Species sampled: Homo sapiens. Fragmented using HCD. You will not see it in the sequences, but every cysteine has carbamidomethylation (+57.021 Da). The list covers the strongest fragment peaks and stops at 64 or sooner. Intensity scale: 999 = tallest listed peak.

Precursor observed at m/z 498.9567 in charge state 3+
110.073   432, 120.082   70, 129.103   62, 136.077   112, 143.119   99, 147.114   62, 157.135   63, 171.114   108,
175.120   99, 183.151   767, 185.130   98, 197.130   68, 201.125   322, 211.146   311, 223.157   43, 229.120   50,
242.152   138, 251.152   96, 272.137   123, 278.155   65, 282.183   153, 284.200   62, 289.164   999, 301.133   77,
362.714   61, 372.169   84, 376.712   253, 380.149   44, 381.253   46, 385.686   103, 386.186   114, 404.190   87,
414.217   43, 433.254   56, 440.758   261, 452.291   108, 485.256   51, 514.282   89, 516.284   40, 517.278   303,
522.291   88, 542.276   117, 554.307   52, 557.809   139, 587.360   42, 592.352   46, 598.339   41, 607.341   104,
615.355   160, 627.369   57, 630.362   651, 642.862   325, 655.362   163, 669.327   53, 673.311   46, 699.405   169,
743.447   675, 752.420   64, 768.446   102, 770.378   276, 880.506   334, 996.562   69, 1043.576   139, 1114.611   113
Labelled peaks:
175.12: y1
289.16: y2
404.19: y3
517.28: y4
630.36: y5
743.45: y6
880.51: y7
440.76: y7(2+)
1043.58: y8
522.29: y8(2+)
1114.61: y9
557.81: y9(2+)
607.34: y10(2+)
642.86: y11(2+)
699.41: y12(2+)
211.15: b2
282.18: b3
381.25: b4
452.29: b5
615.36: b6
752.42: b7
376.71: b7(2+)
433.25: b8(2+)
272.14: y2-17
598.34: y10-18(2+)
183.15: a2
587.36: a6
143.12: internal-AV-28
157.14: internal-LA-28
171.11: internal-AV
185.13: internal-LA
201.13: internal-ID-28
223.16: internal-HL-28
229.12: internal-ID
242.15: internal-AVA
251.15: internal-HL
284.20: internal-LAV
301.13: internal-YH
372.17: internal-AYH
414.22: internal-YHL
485.26: internal-AYHL
110.07: immonium H
136.08: immonium Y
Candidate: PLAVAYHLIIDNR (confidence 0.99)
Modified residues: none
Chemical formula: C69H111N19O18
Precursor mass error: +8.6 ppm
Explained intensity: 83%
Bonds covered: 12 of 12
Precursor neutral mass: 1493.848 Da
Order taken from the database: none